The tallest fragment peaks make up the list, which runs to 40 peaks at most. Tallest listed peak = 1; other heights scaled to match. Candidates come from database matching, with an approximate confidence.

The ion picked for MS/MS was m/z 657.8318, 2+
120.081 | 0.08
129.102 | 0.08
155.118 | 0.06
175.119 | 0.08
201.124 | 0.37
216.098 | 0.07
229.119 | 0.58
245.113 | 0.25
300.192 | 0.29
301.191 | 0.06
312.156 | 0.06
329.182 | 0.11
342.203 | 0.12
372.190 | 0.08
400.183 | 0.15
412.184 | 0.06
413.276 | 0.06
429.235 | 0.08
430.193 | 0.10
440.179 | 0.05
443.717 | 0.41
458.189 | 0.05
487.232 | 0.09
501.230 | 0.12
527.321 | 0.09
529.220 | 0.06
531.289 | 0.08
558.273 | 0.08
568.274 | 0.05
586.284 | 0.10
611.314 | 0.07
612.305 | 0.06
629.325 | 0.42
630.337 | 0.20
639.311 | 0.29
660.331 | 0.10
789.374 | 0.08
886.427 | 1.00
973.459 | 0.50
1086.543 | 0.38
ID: VELSPEEIQDR
How sure: near certain
Chemical formula: C55H91N15O22 | Precursor error: +2.1 ppm | Intensity explained: 55% | Bonds covered: 7 of 10 | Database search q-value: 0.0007 | Protein match: Dihydroxy-acid dehydratase (ilvD, A0A1M6E5L9) | Neutral mass: 1313.649 Da | Order not fixed by the main ion series: V1-E2, I8-D10
Peak labels:
| m/z | ion |
|---|---|
| 175.119 | y1 |
| 201.124 | a2 |
| 229.119 | b2 |
| 342.203 | b3 |
| 429.235 | b4 |
| 443.717 | y7²⁺ |
| 487.232 | y8²⁺ |
| 531.289 | y4 |
| 660.331 | y5 |
| 789.374 | y6 |
| 886.427 | y7 |
| 973.459 | y8 |
| 1086.543 | y9 |

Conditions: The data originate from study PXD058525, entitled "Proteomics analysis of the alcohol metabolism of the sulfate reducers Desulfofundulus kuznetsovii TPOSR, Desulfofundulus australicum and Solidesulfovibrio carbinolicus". Sample details: organism: Desulfofundulus kuznetsovii; strain: TPOSR; material: cells; genotype: wild type; treatment: electron donor: butanol; dose: 5 mM; medium: sulfate basal medium with cobalt and vitamin B12; time: mid-exponential phase; setting: 55 °C. Digestion: trypsin. Spectra were acquired by HCD fragmentation; the instrument was Orbitrap Exploris 480.